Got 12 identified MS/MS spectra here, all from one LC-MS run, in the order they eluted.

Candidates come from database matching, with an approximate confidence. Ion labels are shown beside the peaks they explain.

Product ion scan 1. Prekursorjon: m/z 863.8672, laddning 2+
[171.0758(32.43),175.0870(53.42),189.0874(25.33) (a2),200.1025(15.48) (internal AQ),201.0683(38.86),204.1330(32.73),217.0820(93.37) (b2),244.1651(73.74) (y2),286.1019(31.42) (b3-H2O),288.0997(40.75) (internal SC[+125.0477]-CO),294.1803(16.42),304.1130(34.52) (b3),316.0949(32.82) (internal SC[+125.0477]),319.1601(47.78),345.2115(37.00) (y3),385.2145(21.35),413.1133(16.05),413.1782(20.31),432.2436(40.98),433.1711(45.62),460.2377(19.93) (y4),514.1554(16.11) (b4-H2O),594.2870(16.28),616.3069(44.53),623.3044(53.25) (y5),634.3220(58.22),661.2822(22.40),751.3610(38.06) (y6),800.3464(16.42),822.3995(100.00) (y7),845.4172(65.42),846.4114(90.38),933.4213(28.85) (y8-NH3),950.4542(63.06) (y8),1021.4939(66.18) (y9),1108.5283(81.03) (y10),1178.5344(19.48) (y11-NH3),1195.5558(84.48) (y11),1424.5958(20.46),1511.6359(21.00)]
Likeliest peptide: TDSC[+125.0477]SSAQAQYDTPK, 90%
Protein: Discoidin, CUB and LCCL domain-containing protein 2 (DCBLD2, Q96PD2)
Position in protein: 722-736

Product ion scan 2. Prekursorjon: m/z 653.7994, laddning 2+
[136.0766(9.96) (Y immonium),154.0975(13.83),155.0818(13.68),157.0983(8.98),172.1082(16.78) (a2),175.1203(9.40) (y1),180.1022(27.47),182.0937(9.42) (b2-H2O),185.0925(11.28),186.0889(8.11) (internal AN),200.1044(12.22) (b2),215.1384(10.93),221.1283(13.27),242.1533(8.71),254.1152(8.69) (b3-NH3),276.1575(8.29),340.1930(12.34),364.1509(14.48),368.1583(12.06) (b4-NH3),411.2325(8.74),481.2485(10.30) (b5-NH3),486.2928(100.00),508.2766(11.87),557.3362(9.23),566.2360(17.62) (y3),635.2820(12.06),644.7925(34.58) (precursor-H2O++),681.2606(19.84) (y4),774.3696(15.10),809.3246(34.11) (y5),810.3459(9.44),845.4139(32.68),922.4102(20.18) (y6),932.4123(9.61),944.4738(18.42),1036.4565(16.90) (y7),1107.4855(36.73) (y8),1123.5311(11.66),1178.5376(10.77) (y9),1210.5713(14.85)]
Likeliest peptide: QAANLQDC[+125.0477]YR, 90%
Protein: DNA mismatch repair protein Msh2 (MSH2, P43246)
Position in protein: 397-406

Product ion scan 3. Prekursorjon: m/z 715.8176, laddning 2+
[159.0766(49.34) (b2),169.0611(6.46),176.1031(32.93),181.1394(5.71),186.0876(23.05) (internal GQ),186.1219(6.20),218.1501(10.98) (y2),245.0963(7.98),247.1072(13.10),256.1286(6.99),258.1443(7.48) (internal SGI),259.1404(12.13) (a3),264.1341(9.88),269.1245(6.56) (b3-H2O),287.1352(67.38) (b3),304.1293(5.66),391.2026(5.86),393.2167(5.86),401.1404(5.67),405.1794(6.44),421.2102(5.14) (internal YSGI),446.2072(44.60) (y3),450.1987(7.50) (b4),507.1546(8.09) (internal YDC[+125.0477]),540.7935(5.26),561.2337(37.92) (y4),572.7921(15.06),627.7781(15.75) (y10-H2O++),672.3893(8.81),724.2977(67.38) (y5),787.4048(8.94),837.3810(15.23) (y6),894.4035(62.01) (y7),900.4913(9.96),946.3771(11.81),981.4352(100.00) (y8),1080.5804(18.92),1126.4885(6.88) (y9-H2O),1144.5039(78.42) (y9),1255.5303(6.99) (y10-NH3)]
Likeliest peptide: TGQYSGIYDC[+125.0477]AK, 90%
Protein: Mitochondrial adenyl nucleotide antiporter SLC25A24 (SLC25A24, Q6NUK1)
Position in protein: 321-332

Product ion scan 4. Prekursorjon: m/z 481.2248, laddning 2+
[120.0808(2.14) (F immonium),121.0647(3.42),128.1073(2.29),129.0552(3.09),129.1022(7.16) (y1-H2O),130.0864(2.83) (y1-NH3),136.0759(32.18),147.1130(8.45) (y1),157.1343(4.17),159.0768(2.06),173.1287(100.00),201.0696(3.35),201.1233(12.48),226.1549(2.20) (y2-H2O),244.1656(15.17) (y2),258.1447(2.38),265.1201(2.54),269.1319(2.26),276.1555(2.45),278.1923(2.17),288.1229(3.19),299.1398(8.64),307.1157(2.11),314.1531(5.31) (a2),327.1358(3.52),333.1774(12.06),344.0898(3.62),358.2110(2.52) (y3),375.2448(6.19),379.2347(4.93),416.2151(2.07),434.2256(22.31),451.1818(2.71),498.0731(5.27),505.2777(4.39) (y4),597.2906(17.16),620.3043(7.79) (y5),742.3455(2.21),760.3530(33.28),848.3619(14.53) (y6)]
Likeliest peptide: LC[+125.0477]DFNPK, 90%

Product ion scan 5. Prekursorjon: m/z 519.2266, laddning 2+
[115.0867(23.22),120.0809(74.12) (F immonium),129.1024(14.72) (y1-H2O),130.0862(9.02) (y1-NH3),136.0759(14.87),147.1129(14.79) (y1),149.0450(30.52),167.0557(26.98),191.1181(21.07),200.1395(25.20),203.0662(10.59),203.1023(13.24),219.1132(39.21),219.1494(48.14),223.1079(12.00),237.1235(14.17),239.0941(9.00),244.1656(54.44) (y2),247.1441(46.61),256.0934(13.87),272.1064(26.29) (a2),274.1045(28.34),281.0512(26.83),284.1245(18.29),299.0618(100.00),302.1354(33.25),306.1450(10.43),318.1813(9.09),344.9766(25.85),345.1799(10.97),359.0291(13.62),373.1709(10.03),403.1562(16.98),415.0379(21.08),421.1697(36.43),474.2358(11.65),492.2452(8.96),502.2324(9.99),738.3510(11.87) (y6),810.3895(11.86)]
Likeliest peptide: AC[+125.0477]FTMDPK, 90%
Protein: Valine--tRNA ligase (VARS1, P26640)
Position in protein: 443-450

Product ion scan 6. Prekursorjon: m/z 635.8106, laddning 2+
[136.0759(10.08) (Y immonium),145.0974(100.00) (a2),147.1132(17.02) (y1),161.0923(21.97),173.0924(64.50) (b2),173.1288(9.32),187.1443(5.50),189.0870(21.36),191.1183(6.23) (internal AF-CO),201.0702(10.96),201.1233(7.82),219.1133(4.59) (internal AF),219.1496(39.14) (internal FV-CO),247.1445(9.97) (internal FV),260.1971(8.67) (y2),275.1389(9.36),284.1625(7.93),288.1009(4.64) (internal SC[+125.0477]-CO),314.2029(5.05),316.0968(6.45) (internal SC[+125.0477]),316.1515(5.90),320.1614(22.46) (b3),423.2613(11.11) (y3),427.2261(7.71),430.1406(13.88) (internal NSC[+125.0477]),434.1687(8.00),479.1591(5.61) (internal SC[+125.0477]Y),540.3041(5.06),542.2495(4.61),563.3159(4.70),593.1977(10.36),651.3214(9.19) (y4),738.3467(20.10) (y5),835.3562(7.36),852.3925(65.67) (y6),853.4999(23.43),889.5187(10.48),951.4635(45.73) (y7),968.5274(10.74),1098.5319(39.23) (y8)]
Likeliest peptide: TAFVNSC[+125.0477]YIK, 90%
Protein: Large ribosomal subunit protein mL44 (MRPL44, Q9H9J2)
Position in protein: 90-99

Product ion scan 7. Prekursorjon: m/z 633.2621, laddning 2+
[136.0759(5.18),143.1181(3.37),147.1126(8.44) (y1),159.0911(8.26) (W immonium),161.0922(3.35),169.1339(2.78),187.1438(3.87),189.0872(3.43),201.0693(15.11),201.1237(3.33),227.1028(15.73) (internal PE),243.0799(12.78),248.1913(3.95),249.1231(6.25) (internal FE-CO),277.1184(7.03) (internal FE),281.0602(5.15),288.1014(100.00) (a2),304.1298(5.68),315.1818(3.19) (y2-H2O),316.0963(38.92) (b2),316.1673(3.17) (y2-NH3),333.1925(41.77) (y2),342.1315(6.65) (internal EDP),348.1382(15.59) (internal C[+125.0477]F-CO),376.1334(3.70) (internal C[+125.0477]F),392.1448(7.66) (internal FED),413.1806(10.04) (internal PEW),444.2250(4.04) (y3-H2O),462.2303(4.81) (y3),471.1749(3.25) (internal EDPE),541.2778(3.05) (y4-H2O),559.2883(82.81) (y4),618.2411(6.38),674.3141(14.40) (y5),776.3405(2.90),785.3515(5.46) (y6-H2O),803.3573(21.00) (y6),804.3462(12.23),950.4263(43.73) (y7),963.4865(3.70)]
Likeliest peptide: SC[+125.0477]FEDPEWK, 90%
Protein: Myb-binding protein 1A (MYBBP1A, Q9BQG0)
Position in protein: 1045-1053

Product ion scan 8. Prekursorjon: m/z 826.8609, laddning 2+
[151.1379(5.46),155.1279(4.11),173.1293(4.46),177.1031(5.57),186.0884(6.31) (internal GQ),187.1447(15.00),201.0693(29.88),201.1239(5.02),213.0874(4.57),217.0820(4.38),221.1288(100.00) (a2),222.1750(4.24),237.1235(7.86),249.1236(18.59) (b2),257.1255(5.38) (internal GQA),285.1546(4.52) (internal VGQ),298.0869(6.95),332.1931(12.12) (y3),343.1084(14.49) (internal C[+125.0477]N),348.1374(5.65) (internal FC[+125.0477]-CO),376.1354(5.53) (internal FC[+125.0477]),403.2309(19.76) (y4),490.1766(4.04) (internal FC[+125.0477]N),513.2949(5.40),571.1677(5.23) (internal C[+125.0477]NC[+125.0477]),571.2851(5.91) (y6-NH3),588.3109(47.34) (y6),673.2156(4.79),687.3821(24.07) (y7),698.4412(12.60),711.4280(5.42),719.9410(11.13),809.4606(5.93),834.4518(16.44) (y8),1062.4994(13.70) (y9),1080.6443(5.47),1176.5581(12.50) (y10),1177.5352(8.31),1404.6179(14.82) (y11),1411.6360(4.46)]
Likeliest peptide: TFC[+125.0477]NC[+125.0477]FVGQAGQK, 90%
Protein: Phospholipase A-2-activating protein (PLAA, Q9Y263)
Position in protein: 662-674

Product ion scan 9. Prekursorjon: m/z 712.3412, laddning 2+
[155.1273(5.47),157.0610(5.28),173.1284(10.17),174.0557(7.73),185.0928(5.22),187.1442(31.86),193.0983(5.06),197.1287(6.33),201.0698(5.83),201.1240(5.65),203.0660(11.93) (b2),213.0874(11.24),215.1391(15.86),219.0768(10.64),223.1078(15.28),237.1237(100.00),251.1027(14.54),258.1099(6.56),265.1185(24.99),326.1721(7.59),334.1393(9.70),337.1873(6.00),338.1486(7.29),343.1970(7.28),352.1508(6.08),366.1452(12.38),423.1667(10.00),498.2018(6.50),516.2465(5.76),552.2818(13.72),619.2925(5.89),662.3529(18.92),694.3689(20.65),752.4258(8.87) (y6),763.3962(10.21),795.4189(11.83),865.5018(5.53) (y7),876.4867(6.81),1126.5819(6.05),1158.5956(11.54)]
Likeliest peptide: SDAGC[+125.0477]LYELTVK, 90%
Protein: F-box only protein 2 (FBXO2, Q9UK22)
Position in protein: 211-222

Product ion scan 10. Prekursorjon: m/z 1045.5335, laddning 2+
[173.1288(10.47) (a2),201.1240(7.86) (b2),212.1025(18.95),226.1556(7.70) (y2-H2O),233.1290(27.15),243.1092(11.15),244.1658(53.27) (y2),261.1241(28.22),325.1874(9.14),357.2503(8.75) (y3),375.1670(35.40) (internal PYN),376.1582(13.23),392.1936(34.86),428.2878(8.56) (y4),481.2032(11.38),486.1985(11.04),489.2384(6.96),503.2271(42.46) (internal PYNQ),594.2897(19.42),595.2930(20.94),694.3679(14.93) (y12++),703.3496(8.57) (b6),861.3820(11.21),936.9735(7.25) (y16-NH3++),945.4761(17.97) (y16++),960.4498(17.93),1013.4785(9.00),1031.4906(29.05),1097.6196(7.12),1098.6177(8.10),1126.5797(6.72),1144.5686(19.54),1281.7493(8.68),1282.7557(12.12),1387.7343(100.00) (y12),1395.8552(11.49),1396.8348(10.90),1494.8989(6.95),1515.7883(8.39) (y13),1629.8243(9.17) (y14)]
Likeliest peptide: SLPYNQPGTC[+125.0477]YTLVALPK, 90%
Protein: Coatomer subunit gamma-1 (COPG1, Q9Y678)
Position in protein: 697-714

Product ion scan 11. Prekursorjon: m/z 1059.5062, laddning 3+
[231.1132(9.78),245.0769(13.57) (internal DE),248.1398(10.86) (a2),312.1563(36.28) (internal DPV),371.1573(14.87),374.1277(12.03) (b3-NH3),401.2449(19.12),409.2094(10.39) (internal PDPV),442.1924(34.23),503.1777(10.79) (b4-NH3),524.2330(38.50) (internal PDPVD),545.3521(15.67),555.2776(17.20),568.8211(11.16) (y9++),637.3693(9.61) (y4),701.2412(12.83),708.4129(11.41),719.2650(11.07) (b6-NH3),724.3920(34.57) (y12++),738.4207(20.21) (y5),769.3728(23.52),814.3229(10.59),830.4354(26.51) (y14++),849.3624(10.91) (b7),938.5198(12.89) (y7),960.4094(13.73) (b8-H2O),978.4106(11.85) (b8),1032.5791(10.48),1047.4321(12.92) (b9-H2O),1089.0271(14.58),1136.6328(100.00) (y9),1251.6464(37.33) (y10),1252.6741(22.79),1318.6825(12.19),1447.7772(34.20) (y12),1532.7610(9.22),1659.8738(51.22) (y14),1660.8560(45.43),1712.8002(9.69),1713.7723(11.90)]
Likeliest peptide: QFDEESLESFSSMPDPVDPTTVTK[GG]TFK, 90%
Modified residues: a diglycine remnant of ubiquitin on K24
Explained intensity: 63%
Backbone bonds with an ion: 9 of 26
Protein: Pericentriolar material 1 protein (PCM1, Q15154)
Position in protein: 1252-1278

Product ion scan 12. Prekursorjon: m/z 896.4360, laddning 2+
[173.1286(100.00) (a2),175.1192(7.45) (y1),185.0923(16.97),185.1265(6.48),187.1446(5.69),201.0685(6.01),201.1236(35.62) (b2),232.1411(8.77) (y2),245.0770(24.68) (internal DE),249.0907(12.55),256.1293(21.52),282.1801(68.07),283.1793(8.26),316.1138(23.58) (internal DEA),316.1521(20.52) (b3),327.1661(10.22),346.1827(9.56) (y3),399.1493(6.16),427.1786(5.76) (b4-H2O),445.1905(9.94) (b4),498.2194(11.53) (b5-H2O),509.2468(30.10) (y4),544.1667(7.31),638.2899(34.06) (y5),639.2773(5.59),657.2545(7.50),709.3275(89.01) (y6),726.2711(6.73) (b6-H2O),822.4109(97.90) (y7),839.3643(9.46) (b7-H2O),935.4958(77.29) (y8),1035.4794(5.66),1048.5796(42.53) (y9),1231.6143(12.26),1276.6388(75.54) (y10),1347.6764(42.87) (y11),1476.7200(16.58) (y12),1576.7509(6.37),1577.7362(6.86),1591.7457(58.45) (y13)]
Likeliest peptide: TVDEAC[+125.0477]LLLAEYNGR, 90%
Protein: Regulation of nuclear pre-mRNA domain-containing protein 1B (RPRD1B, Q9NQG5)
Position in protein: 229-243

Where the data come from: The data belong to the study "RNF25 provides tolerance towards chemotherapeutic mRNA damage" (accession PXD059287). Sample from Homo sapiens. SILAC HAP1 lysates (RIPA, 500 mM NaCl, sonication) pooled 1:1:1, acetone precipitated, trypsin digested; diGly antibody or TiO2 enrichment, SCX fractionation, StageTips; nanoLC C18 55 cm, DDA top15 HCD on Orbitrap. Recorded for this sample: strain: HAP1; material: cells; dose: 5 µM; time: 4 hours; extract: diGly (ubiquitin remnant) peptide enrichment. Peptides were produced with trypsin as the protease. Instrument = Q Exactive Plus; fragmentation = HCD.